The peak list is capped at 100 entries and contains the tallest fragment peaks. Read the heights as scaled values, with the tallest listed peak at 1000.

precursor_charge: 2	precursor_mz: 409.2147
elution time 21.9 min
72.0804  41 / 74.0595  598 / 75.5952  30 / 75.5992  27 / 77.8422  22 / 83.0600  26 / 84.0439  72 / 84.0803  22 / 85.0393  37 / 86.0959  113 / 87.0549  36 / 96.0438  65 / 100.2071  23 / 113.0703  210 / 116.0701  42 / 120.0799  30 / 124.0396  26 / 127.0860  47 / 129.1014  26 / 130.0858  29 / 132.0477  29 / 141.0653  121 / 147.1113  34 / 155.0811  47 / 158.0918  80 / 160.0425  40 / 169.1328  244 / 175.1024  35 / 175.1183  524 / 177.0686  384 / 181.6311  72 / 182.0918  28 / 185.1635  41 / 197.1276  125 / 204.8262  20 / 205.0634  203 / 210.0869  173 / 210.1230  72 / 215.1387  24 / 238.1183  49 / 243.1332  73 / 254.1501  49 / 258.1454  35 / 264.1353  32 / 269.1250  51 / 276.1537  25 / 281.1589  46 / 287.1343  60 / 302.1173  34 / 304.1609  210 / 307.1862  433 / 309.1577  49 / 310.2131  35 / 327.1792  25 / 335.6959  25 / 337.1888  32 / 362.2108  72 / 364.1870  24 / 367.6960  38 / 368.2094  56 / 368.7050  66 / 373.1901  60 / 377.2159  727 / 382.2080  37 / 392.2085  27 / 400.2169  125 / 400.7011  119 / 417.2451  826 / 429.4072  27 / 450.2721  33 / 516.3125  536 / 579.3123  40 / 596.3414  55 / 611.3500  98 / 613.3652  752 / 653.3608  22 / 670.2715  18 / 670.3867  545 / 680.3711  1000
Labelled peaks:
y1 +R 175.1183
y2 +E 304.1609
y3 +L 417.2451
y4 +V 516.3125
y5 +P 613.3652
y5++ 307.1862
y6 +G 670.3867
y6++ 335.6959
b2 +M[+15.9949]G 205.0634
b3 +P 302.1173
y1-NH3 158.0918
y2-NH3 287.1343
y5-NH3 596.3414
y6-NH3 653.3608
b2-CH4SO 141.0653
b3-CH4SO 238.1183
b4-CH4SO 337.1888
b5-CH4SO 450.2721
b6-CH4SO 579.3123
a2 177.0686
p-CH4SO++ 377.2159
p-NH3++ 400.7011
internal GP-CO 127.0860
internal GP 155.0811
internal PV-CO 169.1328
internal PV 197.1276
internal LE-CO 215.1387
internal LE 243.1332
internal GPV 254.1501
internal PVL 310.2131
imm. V 72.0804
imm. E-H2O 84.0439
imm. L/I 86.0959
Best match: M[+15.9949]GPVLER
Conf.: 99%
Modified residues: oxidation on M1 | Molecular formula: C34H60N10O11S | Precursor error: -1.9 ppm | Cleavages seen: 6 of 6 | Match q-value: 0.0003

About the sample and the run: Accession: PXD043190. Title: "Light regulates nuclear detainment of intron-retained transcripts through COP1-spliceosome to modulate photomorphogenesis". Sample organism: Arabidopsis thaliana. Experimental condition: genotype: DCS3 overexpression (HA tag); treatment: immunoprecipitation bait DCS3 (HA tag). The protease used was trypsin. Tandem mass spectra were obtained on Orbitrap Fusion by means of HCD fragmentation.